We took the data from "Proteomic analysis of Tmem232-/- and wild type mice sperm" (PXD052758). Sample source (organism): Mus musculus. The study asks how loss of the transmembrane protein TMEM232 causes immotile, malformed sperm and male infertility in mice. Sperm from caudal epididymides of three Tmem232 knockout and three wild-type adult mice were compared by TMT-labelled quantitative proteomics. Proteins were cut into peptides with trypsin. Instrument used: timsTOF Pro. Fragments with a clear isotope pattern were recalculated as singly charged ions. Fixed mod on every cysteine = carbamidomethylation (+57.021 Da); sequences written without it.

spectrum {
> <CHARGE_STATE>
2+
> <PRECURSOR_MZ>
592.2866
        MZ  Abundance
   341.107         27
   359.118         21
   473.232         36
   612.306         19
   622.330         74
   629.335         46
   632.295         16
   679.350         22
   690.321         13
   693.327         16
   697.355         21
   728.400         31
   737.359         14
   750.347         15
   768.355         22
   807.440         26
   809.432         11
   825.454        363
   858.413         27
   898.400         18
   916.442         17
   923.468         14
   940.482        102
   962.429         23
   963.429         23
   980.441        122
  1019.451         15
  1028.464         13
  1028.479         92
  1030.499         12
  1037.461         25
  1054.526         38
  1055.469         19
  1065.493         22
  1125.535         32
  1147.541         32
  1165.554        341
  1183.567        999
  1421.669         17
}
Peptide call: ENDPVRGPDGK [0.99]
Modified residues: none; Calculated monoisotopic mass: 1182.5629 Da; Share of listed intensity explained: 73%; Observed mass: 1182.559 Da
Fragment matches: {"1183.57": "precursor", "825.45": "y8", "980.44": "b9", "940.48": "y9", "622.33": "PVRGPD internal", "629.34": "y6", "1054.53": "y10", "473.23": "y5", "728.40": "y7", "341.11": "b3-H2O", "807.44": "y8-H2O", "1037.46": "b10", "963.43": "b9-H2O isotope", "962.43": "b9-H2O", "768.36": "b7", "359.12": "b3", "612.31": "y6-NH3", "693.33": "b6-H2O", "1019.45": "b10-H2O", "750.35": "b7-H2O"}